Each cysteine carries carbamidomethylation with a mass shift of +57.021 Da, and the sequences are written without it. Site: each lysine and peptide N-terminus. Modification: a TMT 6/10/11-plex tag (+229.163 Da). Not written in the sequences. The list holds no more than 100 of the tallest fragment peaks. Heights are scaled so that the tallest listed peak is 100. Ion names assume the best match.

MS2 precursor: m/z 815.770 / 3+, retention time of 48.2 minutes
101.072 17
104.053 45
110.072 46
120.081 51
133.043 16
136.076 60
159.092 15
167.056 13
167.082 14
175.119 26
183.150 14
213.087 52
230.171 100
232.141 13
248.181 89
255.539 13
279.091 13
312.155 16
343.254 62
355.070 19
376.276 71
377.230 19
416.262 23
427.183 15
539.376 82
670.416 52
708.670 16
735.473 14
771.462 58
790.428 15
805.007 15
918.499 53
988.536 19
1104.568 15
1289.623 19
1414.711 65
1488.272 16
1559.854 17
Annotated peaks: 175.119 (y1 +R), 232.141 (y2 +G), 416.262 (y4 +AI), 988.536 (y8), 1414.711 (y12), 343.254 (b1 +L), 539.376 (b3 +PV), 670.416 (b4 +M), 771.462 (b5 +T), 918.499 (b6 +M[Oxidation]), 213.087 (int(PD)), 312.155 (int(PDV)), 427.183 (int(PDVD)), 104.053 (Imm-M), 133.043 (Imm-C(cam)), 159.092 (Imm-W), 230.171 (intact tag)
Peptide candidates:
* LPVMTM[Oxidation]IPDVDCLLWAIGR: firm
Formula: C107[13C]4H182N25[15N]O29S3 | Calculated mass: 2444.2833 Da | Matched intensity: 56% | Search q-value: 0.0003 | Taxon: Homo sapiens | Observed mass: 2444.288 Da

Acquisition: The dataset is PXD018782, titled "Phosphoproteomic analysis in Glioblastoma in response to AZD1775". The sample under study is from Homo sapiens. Digestion of the proteins employed trypsin. Fragmentation method: HCD.